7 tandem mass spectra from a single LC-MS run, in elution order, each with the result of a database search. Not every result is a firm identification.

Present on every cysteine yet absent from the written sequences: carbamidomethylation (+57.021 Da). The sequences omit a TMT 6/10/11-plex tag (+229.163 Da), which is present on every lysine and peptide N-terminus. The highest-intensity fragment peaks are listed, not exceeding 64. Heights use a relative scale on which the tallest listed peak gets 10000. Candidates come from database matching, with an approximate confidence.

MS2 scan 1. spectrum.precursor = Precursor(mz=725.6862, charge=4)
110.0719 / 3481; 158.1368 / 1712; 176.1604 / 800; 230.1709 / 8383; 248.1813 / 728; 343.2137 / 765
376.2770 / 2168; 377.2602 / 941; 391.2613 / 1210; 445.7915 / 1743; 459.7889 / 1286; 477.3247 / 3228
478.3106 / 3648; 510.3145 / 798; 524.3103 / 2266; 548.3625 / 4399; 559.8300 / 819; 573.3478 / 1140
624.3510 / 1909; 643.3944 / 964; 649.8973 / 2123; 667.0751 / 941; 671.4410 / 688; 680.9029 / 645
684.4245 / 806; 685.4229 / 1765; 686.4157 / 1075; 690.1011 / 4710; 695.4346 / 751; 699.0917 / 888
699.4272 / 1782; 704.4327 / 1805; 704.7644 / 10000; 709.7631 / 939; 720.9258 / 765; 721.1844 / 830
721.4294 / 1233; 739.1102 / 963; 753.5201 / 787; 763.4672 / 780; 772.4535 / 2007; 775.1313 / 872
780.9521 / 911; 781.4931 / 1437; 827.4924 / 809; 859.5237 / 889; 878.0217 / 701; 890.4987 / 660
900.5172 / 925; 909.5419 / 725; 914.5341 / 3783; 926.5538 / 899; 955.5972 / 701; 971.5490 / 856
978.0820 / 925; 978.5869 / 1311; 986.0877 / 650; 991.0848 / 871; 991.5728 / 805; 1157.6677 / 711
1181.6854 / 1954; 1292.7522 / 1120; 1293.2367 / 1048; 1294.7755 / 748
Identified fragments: 376.2770 [y_1], 477.3247 [y_2], 548.3625 [y_3], 685.4229 [y_4], 343.2137 [y_4²⁺], 772.4535 [y_5], 900.5172 [y_6], 971.5490 [y_7], 1181.6854 [y_9], 926.5538 [y_13²⁺], 991.0848 [y_14²⁺], 391.2613 [b_3²⁺], 459.7889 [b_4²⁺], 524.3103 [b_5²⁺], 559.8300 [b_6²⁺], 624.3510 [b_7²⁺], 859.5237 [b_9²⁺], 573.3478 [b_9³⁺], 643.3944 [b_11³⁺], 667.0751 [b_12³⁺], 709.7631 [b_13³⁺], 753.5201 [a_3], 720.9258 [precursor-H2O⁴⁺], 721.1844 [precursor-NH3⁴⁺], 110.0719 [immonium H], 230.1709 [whole tag], 721.4294 [precursor-NH3⁴⁺ 13C]
Assignment: KGHHEAEIKPLAQSHATK selected as M+1 70%; alternatively KGHHEAELKPLAQSHATK selected as M+1 25%
Leucine and isoleucine cannot be told apart here.

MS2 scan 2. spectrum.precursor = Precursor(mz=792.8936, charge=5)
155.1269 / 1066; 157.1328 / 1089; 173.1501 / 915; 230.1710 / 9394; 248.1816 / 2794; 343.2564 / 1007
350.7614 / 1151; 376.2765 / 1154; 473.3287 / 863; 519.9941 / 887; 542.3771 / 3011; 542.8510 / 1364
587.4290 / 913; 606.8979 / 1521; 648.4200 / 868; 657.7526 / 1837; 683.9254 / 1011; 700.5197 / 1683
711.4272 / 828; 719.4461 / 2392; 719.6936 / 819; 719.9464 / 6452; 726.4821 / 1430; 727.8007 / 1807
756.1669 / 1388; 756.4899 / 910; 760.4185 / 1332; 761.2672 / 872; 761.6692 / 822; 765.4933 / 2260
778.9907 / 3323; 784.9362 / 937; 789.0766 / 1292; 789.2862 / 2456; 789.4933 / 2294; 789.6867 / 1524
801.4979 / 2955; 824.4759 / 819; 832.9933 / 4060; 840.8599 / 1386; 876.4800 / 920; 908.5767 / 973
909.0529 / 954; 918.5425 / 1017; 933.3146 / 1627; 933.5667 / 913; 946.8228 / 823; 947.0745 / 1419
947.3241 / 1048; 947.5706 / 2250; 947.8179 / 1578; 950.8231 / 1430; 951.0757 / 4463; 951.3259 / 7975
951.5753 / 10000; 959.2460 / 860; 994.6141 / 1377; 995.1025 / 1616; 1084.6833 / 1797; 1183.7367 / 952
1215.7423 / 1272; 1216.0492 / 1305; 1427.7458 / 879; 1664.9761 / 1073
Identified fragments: 726.4821 [y_4], 542.3771 [y_5²⁺], 606.8979 [y_6²⁺], 719.9464 [y_8²⁺], 1664.9761 [y_10], 832.9933 [y_10²⁺], 994.6141 [y_13²⁺], 801.4979 [y_15³⁺], 343.2564 [b_1], 700.5197 [b_2], 350.7614 [b_2²⁺], 1084.6833 [b_6], 542.8510 [b_6²⁺], 778.9907 [b_8²⁺], 657.7526 [b_10³⁺], 727.8007 [b_12³⁺], 765.4933 [b_13³⁺], 840.8599 [b_15³⁺], 959.2460 [b_18³⁺], 711.4272 [y_8-NH3²⁺], 824.4759 [y_10-NH3²⁺], 789.0766 [precursor-NH3⁵⁺], 230.1710 [whole tag]
Assignment: LKPATDKDGKPLLPEPEEKPKPR selected as M+2 99%
Modifications: only the fixed ones | Formula: C164[13C]24H315N37[15N]6O47 | Explained intensity: 43% | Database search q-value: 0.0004

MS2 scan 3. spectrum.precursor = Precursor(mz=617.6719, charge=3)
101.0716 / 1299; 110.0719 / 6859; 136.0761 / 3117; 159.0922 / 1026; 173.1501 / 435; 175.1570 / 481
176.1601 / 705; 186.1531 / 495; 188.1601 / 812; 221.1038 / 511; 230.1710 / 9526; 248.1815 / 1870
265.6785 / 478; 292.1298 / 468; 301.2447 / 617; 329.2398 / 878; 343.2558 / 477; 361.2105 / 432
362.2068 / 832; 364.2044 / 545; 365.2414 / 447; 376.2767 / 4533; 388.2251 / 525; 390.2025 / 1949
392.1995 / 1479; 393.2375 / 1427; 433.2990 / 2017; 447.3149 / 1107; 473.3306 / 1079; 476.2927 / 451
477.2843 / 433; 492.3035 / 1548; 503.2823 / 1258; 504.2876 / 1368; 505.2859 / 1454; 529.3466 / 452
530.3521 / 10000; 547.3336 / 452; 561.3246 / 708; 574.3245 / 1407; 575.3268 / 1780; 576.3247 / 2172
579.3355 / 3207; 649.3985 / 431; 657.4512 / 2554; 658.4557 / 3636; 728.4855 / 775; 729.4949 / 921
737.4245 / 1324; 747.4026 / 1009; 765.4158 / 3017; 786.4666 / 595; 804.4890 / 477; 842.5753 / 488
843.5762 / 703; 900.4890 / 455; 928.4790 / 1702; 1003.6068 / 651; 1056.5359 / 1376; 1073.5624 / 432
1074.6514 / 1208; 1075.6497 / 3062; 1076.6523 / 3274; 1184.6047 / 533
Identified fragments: 376.2767 [y_1], 433.2990 [y_2], 530.3521 [y_3], 265.6785 [y_3²⁺], 393.2375 [b_1], 492.3035 [b_2], 579.3355 [b_3], 765.4158 [b_4], 928.4790 [b_5], 1056.5359 [b_6], 1184.6047 [b_7], 649.3985 [y_4-H2O], 561.3246 [b_3-H2O], 747.4026 [b_4-H2O], 365.2414 [a_1], 737.4245 [a_4], 900.4890 [a_5], 292.1298 [int YQ], 101.0716 [immonium Q], 110.0719 [immonium H], 136.0761 [immonium Y], 159.0922 [immonium W], 230.1710 [whole tag]
Assignment: YVSWYQQHPGK 99%
Modifications: only the fixed ones | Formula: C82[13C]8H129N19[15N]2O21 | Mass error: +3.1 ppm | Explained intensity: 56% | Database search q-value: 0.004

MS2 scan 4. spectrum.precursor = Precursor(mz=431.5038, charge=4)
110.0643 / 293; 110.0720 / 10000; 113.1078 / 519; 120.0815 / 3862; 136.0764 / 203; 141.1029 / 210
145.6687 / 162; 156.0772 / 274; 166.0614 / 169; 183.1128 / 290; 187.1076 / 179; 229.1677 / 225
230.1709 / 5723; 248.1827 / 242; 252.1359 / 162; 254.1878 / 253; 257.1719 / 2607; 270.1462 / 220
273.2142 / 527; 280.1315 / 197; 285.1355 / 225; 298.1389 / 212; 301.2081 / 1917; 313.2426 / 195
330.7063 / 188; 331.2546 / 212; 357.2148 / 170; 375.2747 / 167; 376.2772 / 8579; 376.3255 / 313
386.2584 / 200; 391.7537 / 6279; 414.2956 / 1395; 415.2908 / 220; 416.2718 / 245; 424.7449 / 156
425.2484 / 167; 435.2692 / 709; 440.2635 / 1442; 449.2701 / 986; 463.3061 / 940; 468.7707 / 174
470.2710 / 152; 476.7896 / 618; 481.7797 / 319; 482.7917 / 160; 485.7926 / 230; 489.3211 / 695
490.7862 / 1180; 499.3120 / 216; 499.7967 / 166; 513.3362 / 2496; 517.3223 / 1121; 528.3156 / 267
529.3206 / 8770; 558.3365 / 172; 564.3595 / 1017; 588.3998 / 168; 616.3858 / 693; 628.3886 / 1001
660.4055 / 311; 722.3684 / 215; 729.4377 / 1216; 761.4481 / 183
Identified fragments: 376.2772 [y_1], 513.3362 [y_2], 257.1719 [y_2²⁺], 660.4055 [y_3], 330.7063 [y_3²⁺], 761.4481 [y_4], 424.7449 [y_5²⁺], 301.2081 [b_1], 414.2956 [b_2], 529.3206 [b_3], 628.3886 [b_4], 273.2142 [a_1], 187.1076 [int VS], 285.1355 [int FH], 110.0720 [immonium H], 120.0815 [immonium F], 230.1709 [whole tag], 425.2484 [y_5²⁺ 13C]
Assignment: ALDVM[+15.9949]VSTFHK selected as M+1 90%
Modifications: oxidation on M5 | Formula: C72[13C]8H130N16[15N]2O21S | Explained intensity: 66% | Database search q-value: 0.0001

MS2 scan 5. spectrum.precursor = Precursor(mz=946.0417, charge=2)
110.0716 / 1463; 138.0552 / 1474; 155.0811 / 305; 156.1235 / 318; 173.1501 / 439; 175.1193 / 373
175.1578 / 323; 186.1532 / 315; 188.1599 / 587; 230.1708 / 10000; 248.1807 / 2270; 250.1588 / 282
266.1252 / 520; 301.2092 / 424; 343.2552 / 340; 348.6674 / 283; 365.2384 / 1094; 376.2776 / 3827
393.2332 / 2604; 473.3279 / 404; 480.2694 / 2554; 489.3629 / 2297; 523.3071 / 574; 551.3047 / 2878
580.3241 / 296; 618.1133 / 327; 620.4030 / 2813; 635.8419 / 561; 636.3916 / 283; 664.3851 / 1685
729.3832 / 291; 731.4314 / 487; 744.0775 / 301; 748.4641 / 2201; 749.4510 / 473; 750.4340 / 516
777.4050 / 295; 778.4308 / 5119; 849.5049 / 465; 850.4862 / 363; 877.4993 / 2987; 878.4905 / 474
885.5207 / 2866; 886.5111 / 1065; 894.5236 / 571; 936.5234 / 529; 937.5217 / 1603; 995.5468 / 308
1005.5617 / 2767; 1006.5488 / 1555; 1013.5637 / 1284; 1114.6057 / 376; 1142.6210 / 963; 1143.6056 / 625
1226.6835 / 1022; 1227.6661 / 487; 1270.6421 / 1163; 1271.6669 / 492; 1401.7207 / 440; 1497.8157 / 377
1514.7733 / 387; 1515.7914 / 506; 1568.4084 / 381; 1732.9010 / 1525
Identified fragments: 376.2776 [y_1], 489.3629 [y_2], 620.4030 [y_3], 748.4641 [y_4], 885.5207 [y_5], 1226.6835 [y_8], 393.2332 [b_1], 480.2694 [b_2], 551.3047 [b_3], 664.3851 [b_4], 778.4308 [b_5], 877.4993 [b_6], 1005.5617 [b_7], 1142.6210 [b_8], 635.8419 [b_9²⁺], 1401.7207 [b_10], 731.4314 [y_4-NH3], 365.2384 [a_1], 523.3071 [a_3], 636.3916 [a_4], 750.4340 [a_5], 849.5049 [a_6], 936.5234 [precursor-H2O²⁺], 266.1252 [int QH], 110.0716 [immonium H], 230.1708 [whole tag]
Assignment: YSALNVQHQMLK selected as M+1 99%
Modifications: only the fixed ones | Formula: C79[13C]8H142N20[15N]2O22S | Explained intensity: 69% | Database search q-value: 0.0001

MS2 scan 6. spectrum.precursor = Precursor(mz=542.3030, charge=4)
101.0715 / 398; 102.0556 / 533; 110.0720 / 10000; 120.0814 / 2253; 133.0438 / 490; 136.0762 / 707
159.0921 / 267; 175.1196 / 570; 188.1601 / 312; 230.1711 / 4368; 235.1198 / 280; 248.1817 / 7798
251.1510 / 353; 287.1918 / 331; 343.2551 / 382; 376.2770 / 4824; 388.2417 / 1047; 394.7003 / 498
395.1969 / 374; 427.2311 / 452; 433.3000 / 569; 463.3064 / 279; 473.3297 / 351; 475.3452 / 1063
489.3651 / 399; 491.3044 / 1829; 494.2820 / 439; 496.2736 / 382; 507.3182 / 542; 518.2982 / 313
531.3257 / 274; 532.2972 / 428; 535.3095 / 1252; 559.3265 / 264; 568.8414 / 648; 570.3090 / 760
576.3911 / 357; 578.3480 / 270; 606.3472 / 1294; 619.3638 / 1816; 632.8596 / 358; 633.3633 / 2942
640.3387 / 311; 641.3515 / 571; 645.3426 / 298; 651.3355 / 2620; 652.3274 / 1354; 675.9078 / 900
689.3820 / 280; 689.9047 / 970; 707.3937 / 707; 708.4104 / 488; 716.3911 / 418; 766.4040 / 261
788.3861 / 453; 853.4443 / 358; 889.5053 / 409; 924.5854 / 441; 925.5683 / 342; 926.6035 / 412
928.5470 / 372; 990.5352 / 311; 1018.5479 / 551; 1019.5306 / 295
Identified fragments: 376.2770 [y_1], 475.3452 [y_2], 287.1918 [b_1], 716.3911 [b_5], 853.4443 [b_6], 427.2311 [b_6²⁺], 532.2972 [b_8²⁺], 645.3426 [b_10²⁺], 102.0556 [immonium E], 110.0720 [immonium H], 133.0438 [immonium C(cam)], 159.0921 [immonium W], 230.1711 [whole tag]
Assignment: GVGWSHPLPQ[+0.9840]CEIVK 25%; alternatively GVGWSHPLPQCEIVK selected as M+1 5%
The 1 Da shift has two readings: isotope or deamidation.

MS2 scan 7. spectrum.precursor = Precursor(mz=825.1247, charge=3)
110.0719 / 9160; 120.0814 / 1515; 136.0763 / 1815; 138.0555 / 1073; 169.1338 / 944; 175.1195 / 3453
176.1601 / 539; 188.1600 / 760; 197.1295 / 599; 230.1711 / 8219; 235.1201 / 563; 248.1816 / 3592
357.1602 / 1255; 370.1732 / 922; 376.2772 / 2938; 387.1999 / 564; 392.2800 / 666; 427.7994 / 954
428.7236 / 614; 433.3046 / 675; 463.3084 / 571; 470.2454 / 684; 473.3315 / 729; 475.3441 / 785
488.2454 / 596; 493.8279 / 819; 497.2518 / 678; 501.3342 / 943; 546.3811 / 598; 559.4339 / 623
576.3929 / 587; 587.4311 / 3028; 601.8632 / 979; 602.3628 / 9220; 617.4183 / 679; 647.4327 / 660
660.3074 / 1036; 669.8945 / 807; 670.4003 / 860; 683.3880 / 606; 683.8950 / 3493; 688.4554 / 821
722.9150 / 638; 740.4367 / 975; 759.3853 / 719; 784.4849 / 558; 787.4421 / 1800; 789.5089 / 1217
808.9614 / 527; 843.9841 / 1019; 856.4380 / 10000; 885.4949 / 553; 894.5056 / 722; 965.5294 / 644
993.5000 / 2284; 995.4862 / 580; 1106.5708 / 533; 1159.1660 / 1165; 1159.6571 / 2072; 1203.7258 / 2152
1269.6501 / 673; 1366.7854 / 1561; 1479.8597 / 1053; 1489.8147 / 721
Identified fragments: 175.1195 [y_1], 387.1999 [y_3], 759.3853 [y_6], 856.4380 [y_7], 428.7236 [y_7²⁺], 993.5000 [y_8], 497.2518 [y_8²⁺], 1106.5708 [y_9], 1269.6501 [y_10], 587.4311 [b_1], 392.2800 [b_3²⁺], 427.7994 [b_4²⁺], 501.3342 [b_5²⁺], 1203.7258 [b_7], 602.3628 [b_7²⁺], 1366.7854 [b_8], 683.8950 [b_8²⁺], 1479.8597 [b_9], 740.4367 [b_9²⁺], 808.9614 [b_10²⁺], 370.1732 [y_3-NH3], 488.2454 [y_8-H2O²⁺], 559.4339 [a_1], 169.1338 [int PV-CO], 197.1295 [int PV], 235.1201 [int HP], 357.1602 [int PVC], 470.2454 [int PVCL], 110.0719 [immonium H], 120.0814 [immonium F], 136.0763 [immonium Y], 230.1711 [whole tag]
Assignment: KPVAFSDYIHPVCLPDR selected as M+1 99%
Modifications: only the fixed ones | Formula: C108[13C]8H180N26[15N]2O29S | Explained intensity: 69% | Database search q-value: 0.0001

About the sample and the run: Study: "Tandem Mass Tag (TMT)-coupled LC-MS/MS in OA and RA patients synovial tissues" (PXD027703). Organism: Homo sapiens. Recorded for this sample: run type: fraction series; material: synovial tissue; mixed groups: rheumatoid arthritis pools and osteoarthritis pools; extract: high pH reversed-phase peptide fraction. Digestion was done with trypsin. Acquisition details: instrument Q Exactive, fragmentation HCD.